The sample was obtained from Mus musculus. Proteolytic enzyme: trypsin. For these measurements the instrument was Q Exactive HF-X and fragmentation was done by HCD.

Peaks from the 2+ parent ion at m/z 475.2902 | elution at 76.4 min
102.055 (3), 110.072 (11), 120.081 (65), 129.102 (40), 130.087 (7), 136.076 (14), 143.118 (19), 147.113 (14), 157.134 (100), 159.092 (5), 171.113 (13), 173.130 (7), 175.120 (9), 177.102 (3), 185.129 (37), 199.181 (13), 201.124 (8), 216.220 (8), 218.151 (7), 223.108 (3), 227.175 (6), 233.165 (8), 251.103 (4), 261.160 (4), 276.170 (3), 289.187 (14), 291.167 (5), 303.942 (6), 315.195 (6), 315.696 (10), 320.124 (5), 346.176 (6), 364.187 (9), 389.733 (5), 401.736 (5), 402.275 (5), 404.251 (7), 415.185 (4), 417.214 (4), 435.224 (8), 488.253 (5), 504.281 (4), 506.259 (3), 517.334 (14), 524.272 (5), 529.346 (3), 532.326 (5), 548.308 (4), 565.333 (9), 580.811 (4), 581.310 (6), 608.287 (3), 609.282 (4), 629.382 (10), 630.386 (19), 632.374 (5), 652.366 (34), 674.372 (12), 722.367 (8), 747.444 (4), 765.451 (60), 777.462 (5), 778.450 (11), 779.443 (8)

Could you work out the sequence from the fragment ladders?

The precursor, m/z 475.2902 with charge state 2+, has neutral mass 948.566 Da.

y series (read from the C-terminus; start 19.018, water plus a proton):
y1 147.113: +128.095 = K
y2 218.151: +71.038 = A
y3 289.187: +71.036 = A
y4 402.275: +113.088 = L/I
y5 565.333: +163.058 = Y
y6 652.366: +87.033 = S
y7 765.451: +113.085 = L/I
Gap between the last y ion and the whole peptide (MH+): 184.12 = possibly A + L/I

Reading from the N-terminal end, the b series starts at a proton (1.007):
b2 185.129: +184.122 = possibly A + L/I
b(n) 548.308: +363.179 = a gap, not read here

From these steps alone: {184.122}LSYLAAK. Leu and Ile weigh the same, so both are written L.

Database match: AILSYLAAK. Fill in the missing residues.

184.122 = AI (calculated 184.121)
Calculated mass 948.564 Da; observed 948.566 Da.

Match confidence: confident
Explained peaks: y1-18 at 129.102, y1-17 at 130.087, immonium Y at 136.076, y1 at 147.113, a2 at 157.134, b2 at 185.129, IL-28 internal at 199.181, y2-17 at 201.124, y2 at 218.151, SY-28 internal at 223.108, IL internal at 227.175, SY internal at 251.103, y3 at 289.187, LSY-18 internal at 346.176, LSY internal at 364.187, y4 at 402.275, SYLA internal at 435.224, b5 at 548.308, y5 at 565.333, y6 at 652.366, y7-18 at 747.444, y7 at 765.451
Likely co-fragmented peptide: GDFIIIGSK, 2+, precursor 475.27. Ions: y3 at 291.167, b3 at 320.124, y4 at 404.251, y5 at 517.334